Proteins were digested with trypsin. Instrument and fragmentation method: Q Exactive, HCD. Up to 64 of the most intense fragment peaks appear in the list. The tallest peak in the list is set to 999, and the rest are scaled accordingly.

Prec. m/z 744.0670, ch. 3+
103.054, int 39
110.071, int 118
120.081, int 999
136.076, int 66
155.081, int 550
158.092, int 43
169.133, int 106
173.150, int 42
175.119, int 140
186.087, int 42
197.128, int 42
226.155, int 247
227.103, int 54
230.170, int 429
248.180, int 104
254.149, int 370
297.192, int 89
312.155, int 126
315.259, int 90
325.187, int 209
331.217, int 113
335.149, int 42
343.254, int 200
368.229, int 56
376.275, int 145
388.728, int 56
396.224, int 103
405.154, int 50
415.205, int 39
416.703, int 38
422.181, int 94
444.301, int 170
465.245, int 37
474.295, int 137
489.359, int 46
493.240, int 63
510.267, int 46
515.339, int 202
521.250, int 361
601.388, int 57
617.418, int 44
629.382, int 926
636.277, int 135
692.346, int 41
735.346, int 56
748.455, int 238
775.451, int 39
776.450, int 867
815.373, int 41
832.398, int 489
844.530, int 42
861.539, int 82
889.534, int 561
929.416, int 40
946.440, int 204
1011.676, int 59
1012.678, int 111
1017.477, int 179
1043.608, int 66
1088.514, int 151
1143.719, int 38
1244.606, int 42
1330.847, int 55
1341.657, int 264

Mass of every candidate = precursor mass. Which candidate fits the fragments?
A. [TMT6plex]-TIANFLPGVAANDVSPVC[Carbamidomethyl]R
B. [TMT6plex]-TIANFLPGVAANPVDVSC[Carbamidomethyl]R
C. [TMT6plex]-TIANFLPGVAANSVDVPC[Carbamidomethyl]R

Answer: B
A count of matched b and y ions gives 16 for A, 20 for B and 16 for C.

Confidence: near certain
Labelled peaks:
- y1, 175.119
- y2, 335.149
- y3, 422.181
- y4, 521.250
- y5, 636.277
- y6, 735.346
- y7, 832.398
- y7^2, 416.703
- y8, 946.440
- y9, 1017.477
- y10, 1088.514
- y12, 1244.606
- y13, 1341.657
- b1, 331.217
- b2, 444.301
- b3, 515.339
- b4, 629.382
- b5, 776.450
- b6, 889.534
- b8, 1043.608
- y1-17, 158.092
- y3-17, 405.154
- y7-17, 815.373
- y8-17, 929.416
- a4, 601.388
- a5, 748.455
- a6, 861.539
- PG internal, 155.081
- PV-28 internal, 169.133
- AN internal, 186.087
- PV internal, 197.128
- PGV internal, 254.149
- PVD internal, 312.155
- PGVA internal, 325.187
- PGVAA internal, 396.224
- PGVAAN internal, 510.267
- immonium F, 120.081
- whole tag, 230.170